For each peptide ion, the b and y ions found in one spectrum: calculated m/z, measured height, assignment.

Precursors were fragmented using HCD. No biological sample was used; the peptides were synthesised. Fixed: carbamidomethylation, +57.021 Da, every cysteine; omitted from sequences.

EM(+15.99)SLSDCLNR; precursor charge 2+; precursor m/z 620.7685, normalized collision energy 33
175.1190	8	y1
277.0853	10	b2
289.1619	11	y2
364.1173	5	b3
402.2459	7	y3
562.2766	32	y4
677.3035	27	y5
764.3356	100	y6
877.4196	20	y7
964.4517	55	y8

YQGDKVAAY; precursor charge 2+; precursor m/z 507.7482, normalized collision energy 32
182.0812	100	y1
253.1183	29	y2
292.1292	50	b2
349.1506	4	b3
417.2112	21	b8(2+)
426.2165	22	y8(2+)
464.1776	5	b4
551.3188	5	y5
592.2725	6	b5
666.3457	4	y6
691.3409	11	b6
723.3672	76	y7
762.3781	22	b7
833.4152	21	b8
851.4258	7	y8

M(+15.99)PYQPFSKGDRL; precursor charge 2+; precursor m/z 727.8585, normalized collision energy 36
245.0954	11	b2
288.2030	14	y2
408.1588	12	b3
460.2514	15	y4
536.2173	4	b4
588.3464	5	y5
654.3408	3	y11(2+)
675.3784	10	y6
822.4468	8	y7
919.4996	100	y8
1047.5582	18	y9
1210.6215	13	y10
1307.6743	4	y11

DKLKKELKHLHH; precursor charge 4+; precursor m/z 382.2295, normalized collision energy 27
156.0768	100	y1
203.6135	10	y3(2+)
244.1292	10	b2
272.1429	35	y4(2+)
293.1357	10	y2
307.2052	10	b5(2+)
328.5464	10	b8(3+)
336.1904	5	y5(2+)
347.8699	15	y8(3+)
357.2133	10	b3
371.7265	5	b6(2+)
374.2328	10	b9(3+)
390.5682	10	y9(3+)
392.7325	15	y6(2+)
406.2197	25	y3
428.2686	75	b7(2+)
457.2538	20	y7(2+)
457.6137	50	b11(3+)
470.9612	10	y11(3+)
492.3160	15	b8(2+)
521.3013	25	y8(2+)
543.2786	15	y4
585.3488	10	y9(2+)

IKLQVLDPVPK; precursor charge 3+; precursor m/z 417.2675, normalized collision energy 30
147.1128	5	y1
220.6470	13	y4(2+)
242.1863	4	b2
244.1656	100	y2
278.1605	2	y5(2+)
291.7023	2	b5(2+)
343.2340	5	y3
355.2704	2	b3
440.2867	41	y4
483.3289	7	b4
555.3137	15	y5
568.8555	3	y10(2+)
582.3973	15	b5
668.3978	7	y6
767.4662	3	y7
810.5084	4	b7